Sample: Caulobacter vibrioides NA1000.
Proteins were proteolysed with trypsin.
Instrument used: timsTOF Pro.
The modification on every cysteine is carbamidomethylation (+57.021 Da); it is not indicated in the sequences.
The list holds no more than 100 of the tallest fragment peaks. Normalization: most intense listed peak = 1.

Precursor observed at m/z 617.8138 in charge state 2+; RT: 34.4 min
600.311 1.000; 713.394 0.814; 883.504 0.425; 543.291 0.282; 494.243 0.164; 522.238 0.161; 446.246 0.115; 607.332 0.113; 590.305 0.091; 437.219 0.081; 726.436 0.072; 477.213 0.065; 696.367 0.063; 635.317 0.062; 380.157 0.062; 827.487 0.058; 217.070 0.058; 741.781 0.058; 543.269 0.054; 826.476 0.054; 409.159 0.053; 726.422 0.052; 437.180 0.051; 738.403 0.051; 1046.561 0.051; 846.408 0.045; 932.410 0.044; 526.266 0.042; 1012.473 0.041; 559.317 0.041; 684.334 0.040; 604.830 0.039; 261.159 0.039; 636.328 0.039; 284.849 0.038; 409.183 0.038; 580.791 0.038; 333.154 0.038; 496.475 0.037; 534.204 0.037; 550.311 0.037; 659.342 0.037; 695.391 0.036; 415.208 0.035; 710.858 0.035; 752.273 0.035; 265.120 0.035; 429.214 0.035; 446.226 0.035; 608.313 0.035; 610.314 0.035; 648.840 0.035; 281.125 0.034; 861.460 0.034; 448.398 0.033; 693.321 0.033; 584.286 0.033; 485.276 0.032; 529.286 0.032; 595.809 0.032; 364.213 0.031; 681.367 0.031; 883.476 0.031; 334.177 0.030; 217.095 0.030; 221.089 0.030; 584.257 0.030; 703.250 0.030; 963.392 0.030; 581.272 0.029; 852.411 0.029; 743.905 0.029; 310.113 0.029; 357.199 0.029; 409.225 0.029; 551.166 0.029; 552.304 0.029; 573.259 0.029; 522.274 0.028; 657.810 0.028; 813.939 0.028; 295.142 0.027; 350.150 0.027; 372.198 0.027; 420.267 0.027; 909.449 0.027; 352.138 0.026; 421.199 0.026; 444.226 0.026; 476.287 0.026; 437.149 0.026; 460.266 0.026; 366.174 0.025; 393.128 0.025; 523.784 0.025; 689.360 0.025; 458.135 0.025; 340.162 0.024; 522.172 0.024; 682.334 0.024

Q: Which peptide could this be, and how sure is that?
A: GMYGLLGPNGAGK
Estimated confidence: 99%

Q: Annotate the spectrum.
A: 334.177: int. YGL; 340.162: int. PNGA; 352.138: b3; 357.199: y8²⁺; 409.159: b4; 429.214: y5-NH3; 494.243: a5; 522.238: b5; 523.784: y11²⁺; 526.266: y6-NH3; 543.291: y6; 580.791: y12-NH3²⁺; 600.311: y7; 607.332: a6; 635.317: b6; 696.367: y8-NH3; 713.394: y8; 826.476: y9; 883.504: y10; 1046.561: y11

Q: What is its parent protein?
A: ABC transporter ATP-binding protein (CCNA_03681, A0A0H3CDR3), residues 28 to 40.

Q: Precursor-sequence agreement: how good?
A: From the calculated m/z, 617.8161, an error of -3.7 ppm follows.

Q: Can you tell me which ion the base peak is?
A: m/z 600.311 is due to y7, that is, the last 7 residues (GPNGAGK), charge 1+.

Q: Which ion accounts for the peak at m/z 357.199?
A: The peak at m/z 357.199 comes from y8²⁺, that is, the last 8 residues (LGPNGAGK), charge 2+.